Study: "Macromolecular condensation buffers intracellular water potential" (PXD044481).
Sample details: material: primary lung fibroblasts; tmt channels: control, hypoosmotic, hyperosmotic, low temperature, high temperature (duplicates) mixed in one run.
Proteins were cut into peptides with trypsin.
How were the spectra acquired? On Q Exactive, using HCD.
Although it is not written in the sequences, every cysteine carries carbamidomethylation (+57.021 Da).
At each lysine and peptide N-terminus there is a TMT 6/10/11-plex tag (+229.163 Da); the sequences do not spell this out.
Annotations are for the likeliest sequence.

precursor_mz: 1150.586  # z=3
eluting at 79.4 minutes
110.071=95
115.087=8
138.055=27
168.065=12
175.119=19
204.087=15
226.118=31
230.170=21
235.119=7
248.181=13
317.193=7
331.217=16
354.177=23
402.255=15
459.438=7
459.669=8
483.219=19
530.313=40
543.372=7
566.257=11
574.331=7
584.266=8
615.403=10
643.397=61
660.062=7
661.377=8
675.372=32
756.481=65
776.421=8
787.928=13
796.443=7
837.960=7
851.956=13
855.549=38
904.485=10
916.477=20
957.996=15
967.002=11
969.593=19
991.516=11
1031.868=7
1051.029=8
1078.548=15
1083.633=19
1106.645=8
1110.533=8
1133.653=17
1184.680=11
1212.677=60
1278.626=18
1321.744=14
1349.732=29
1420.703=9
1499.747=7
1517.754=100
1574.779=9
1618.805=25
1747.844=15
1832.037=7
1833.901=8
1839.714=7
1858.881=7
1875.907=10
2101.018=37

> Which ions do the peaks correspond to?
- 175.12: y1 +R
- 317.19: y3 +AA
- 574.33: y6 +GTV
- 675.37: y7 +T
- 776.42: y8 +T
- 904.49: y10 +GA
- 991.52: y11 +S
- 1078.55: y12 +S
- 1278.63: y14 +EA
- 1420.70: y16 +AA
- 1517.75: y17 +P
- 1618.81: y18 +T
- 1747.84: y19 +E
- 1875.91: y20 +Q
- 2101.02: y22 +PQ
- 331.22: b1 +T
- 402.26: b2 +A
- 530.31: b3 +Q
- 643.40: b4 +I
- 756.48: b5 +I
- 855.55: b6 +V
- 969.59: b7 +N
- 1083.63: b8 +N
- 1212.68: b9 +E
- 1349.73: b10 +H
- 787.93: b12²⁺ +PQ
- 851.96: b13²⁺ +Q
- 916.48: b14²⁺ +E
- 967.00: b15²⁺ +T
- 1499.75: y17-H2O
- 1858.88: y20-NH3
- 1110.53: y23-H2O²⁺
- 958.00: b15-H2O²⁺
- 615.40: a4
- 1184.68: a9
- 1321.74: a10
- 226.12: int PQ
- 235.12: int HP
- 354.18: int PQQ
- 483.22: int PQQE
- 584.27: int PQQET
- 110.07: Imm-H
- 230.17: cleaved tag

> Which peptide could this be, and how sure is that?
TAQIIVNNEHPQQETPAAEASSGATTGTVAAR
Confidence: high, 99%

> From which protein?
EGF-containing fibulin-like extracellular matrix protein 1 (Efemp1, Q8BPB5), residues 74 to 105.

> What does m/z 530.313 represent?
m/z 530.313, ion b3, the first 3 residues (TAQ), charge 1+.

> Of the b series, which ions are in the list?
b1, b2, b3, b4, b5, b6, b7, b8, b9, b10, b12, b13, b14 and b15.

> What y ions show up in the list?
y1, y3, y6, y7, y8, y10, y11, y12, y14, y16, y17, y18, y19, y20 and y22.